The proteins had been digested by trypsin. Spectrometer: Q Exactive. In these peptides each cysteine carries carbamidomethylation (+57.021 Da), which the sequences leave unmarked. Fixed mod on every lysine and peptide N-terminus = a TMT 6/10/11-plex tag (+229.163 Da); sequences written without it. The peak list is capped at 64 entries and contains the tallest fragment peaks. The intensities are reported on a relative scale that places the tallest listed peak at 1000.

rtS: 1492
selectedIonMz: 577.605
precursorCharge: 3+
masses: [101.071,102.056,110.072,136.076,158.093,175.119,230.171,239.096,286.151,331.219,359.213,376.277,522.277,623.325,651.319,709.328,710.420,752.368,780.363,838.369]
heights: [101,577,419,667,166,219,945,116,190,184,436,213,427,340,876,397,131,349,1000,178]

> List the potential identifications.
EYEELEENYQR
Chance of being right: 99%

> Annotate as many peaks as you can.
780.36 is b4, 230.17 is intact tag, 651.32 is b3, 136.08 is immonium Y, 102.06 is immonium E, 359.21 is b1, 522.28 is b2, 709.33 is y5, 752.37 is a4, 623.33 is a3, 175.12 is y1, 286.15 is y2-NH3, 331.22 is a1, 838.37 is y6, 158.09 is y1-NH3, 101.07 is immonium Q

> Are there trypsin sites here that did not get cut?
None were missed.

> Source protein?
Pyruvate carboxylase (pcxa, A0A0R4IFJ4), residues 211 to 221.

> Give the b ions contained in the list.
b1, b2, b3 and b4.

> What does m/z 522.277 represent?
m/z 522.277 is labelled b2, which refers to the first 2 residues (EY), charge 1+.